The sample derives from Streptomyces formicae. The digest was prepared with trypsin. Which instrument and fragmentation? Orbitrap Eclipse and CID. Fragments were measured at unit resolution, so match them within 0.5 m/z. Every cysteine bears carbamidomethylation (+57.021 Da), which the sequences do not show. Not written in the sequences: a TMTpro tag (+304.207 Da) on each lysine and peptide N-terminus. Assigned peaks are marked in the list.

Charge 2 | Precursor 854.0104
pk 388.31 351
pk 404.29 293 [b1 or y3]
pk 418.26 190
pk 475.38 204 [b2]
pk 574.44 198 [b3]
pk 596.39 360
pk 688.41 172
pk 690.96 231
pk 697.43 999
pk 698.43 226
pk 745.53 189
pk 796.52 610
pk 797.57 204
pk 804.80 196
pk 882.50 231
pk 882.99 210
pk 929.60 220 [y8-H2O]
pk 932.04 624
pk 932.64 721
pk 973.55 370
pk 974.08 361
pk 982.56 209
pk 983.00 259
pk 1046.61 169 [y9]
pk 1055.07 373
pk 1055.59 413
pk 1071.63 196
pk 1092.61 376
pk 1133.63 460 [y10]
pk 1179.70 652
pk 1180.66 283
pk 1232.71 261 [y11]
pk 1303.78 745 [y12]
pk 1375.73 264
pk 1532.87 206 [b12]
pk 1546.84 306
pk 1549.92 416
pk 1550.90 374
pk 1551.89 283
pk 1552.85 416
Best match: VAVSVFALVLNDR
Confidence: fairly confident, 90%
Other candidates: none found
Modifications: only the fixed ones | Formula: C72[13C]7H132N18[15N]2O21 | Calculated mass: 1706.0051 Da | Share of listed intensity explained: 20% | Backbone bonds with an ion: 5 of 12 | Species: Streptomyces formicae | Neutral mass: 1706.006 Da